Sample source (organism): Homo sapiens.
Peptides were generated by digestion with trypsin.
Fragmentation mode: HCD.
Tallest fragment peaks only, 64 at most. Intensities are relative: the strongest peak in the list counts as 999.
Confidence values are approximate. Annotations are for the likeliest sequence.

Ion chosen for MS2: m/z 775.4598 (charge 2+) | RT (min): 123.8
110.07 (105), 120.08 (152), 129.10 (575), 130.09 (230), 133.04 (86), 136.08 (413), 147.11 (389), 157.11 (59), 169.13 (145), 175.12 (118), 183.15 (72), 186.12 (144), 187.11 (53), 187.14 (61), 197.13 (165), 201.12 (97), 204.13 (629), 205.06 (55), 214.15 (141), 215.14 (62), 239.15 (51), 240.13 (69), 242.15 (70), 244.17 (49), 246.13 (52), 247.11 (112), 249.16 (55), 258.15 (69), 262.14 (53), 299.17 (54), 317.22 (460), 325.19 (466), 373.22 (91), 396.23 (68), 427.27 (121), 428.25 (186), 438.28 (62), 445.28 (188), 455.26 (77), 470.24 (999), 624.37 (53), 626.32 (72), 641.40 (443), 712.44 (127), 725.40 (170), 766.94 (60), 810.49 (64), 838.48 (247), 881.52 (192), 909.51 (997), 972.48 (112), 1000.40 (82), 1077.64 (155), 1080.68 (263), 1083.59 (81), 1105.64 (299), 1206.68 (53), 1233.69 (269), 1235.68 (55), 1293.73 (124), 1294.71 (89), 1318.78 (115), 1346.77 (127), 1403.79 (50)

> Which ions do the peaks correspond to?
129.10  y1-H2O
130.09  y1-NH3
147.11  y1
169.13  int PV-CO
186.12  y2-H2O
187.11  y2-NH3
197.13  int PV
204.13  y2
214.15  int QL-CO
242.15  int QL
258.15  b2
299.17  int QLG
317.22  y3
325.19  int PVQ
396.23  int APVQ
427.27  y4-H2O
428.25  y4-NH3
445.28  y4
455.26  b9++
470.24  b4
624.37  y6-NH3
626.32  b6
641.40  y6
712.44  y7
725.40  b7
766.94  precursor-NH3++
810.49  a8
838.48  b8
881.52  a9
909.51  b9
1077.64  a11
1080.68  y11
1105.64  b11
1233.69  b12
1318.78  a13
1346.77  b13
1403.79  b14

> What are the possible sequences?
RTPN[+0.9840]GVVLAPVQLGK (99%)

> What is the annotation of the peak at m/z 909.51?
m/z 909.51: b9, the first 9 residues (RTPNGVVLA), charge 1+.